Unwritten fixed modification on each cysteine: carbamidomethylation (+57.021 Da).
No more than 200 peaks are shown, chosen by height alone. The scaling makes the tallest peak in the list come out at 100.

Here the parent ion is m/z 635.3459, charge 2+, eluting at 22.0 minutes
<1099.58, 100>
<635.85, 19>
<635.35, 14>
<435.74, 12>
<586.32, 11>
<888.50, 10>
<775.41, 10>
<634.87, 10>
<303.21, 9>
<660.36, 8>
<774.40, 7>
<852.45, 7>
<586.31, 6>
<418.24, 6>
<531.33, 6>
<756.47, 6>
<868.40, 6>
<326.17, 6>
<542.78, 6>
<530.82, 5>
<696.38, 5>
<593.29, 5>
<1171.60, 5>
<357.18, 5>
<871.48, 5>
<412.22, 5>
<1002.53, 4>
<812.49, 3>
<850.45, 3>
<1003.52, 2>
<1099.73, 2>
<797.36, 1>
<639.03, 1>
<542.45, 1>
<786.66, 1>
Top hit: VAPDLNELDKR
Assignment confidence: 0.99
Other candidates: none found
PTMs: none
Chemical formula: C54H92N16O19
Precursor mass error: +3.8 ppm
Backbone bonds with an ion: 7 of 10
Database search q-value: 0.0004
Protein match: Dihydroorotate dehydrogenase (quinone), mitochondrial (CHLRE_03g199423v5, A0A2K3DZJ5)
Location: 251-261
Observed mass: 1268.677 Da
Order taken from the database: V1-A2, D4-L5, K10-R11
Identified fragments:
- 1099.58: y9+
- 635.85: precursor++ 13C
- 635.35: precursor++
- 435.74: y7-NH3++
- 303.21: y2+
- 660.36: y5+
- 774.40: y6+
- 852.45: b8+
- 418.24: y3+
- 531.33: y4+
- 326.17: internal-PDL
- 593.29: b6-NH3+
- 357.18: internal-LNE
- 1002.53: y8+

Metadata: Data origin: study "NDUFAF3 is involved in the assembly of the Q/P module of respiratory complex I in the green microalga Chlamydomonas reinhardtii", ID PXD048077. The origin of the sample is Chlamydomonas reinhardtii. The sample: material: purified mitochondria; extract: immunoprecipitation eluate. Protease: trypsin. These spectra were measured on Q Exactive.